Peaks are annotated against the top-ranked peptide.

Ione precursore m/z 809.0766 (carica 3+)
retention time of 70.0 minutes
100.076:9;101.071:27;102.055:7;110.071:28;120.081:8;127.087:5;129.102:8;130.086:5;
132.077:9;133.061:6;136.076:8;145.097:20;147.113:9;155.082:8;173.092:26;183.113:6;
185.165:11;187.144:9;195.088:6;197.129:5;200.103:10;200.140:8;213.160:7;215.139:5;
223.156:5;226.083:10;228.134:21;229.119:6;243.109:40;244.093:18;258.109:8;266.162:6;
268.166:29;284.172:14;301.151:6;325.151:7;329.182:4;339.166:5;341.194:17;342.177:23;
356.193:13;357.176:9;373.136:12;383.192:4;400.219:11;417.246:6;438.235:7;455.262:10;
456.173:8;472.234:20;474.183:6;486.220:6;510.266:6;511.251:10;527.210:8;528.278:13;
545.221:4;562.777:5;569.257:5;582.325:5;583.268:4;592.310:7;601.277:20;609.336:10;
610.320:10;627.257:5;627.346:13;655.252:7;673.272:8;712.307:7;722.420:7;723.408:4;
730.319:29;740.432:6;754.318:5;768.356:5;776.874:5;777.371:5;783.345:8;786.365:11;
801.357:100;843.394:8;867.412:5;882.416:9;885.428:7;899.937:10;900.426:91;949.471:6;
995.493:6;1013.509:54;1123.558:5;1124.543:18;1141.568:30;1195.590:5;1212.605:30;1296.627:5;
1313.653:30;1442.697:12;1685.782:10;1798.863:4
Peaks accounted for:
ion	m/z
y1 +K	147.113
y2 +H	284.172
y3 +G	341.194
y4 +M	472.234
y5 +E	601.277
y6 +E	730.319
y7 +A	801.357
y8 +V	900.426
y9 +L	1013.509
y10 +Q	1141.568
y11 +A	1212.605
y12 +T	1313.653
y13 +E	1442.697
y15 +DQ	1685.782
y15^2	843.394
y16 +I	1798.863
y16^2	899.937
y17^2 +V	949.471
b2 +AT	173.092
b4 +IN	400.219
b5 +Q	528.278
b6 +V	627.346
b7 +I	740.432
y1-18	129.102
y1-17	130.086
y2-18	266.162
y5-18	583.268
y6-18	712.307
y7-18	783.345
y8-18	882.416
y9-18	995.493
y10-18	1123.558
y10-17	1124.543
y10-17^2	562.777
y12-17	1296.627
y14-18^2	776.874
y14-17^2	777.371
b2-18	155.082
b3-18	268.166
b4-17	383.192
b5-18	510.266
b5-17	511.251
b6-18	609.336
b6-17	610.320
b7-18	722.420
b7-17	723.408
b11-18	1195.590
a2	145.097
int. VI-28	185.165
int. TI-28	187.144
int. GH	195.088
int. TI-18	197.129
int. AQ	200.103
int. IN-28	200.140
int. VI	213.160
int. TI	215.139
int. IN	228.134
int. ID	229.119
int. NQ	243.109
int. DQ	244.093
int. QE	258.109
int. TAQ	301.151
int. TIN	329.182
int. NQV	342.177
int. INQ	356.193
int. IDQ	357.176
int. DQE	373.136
int. INQV	455.262
int. DQET	474.183
int. IDQE	486.220
imm Q	101.071
imm E	102.055
imm H	110.071
Peptide: ATINQVIDQETAQLVAEEMGHK
Match confidence: firm, 99%
Other candidates: none
Modified residues: none; Formula: C102H169N29O37S; Theoretical neutral mass: 2424.1955 Da; Mass error: +5.1 ppm; Matched intensity: 86%; Backbone bonds with an ion: 18 of 21; Peptide ends: one end was not made by the enzyme

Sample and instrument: The peptides result from digestion with trypsin. The peptide ions were fragmented by HCD.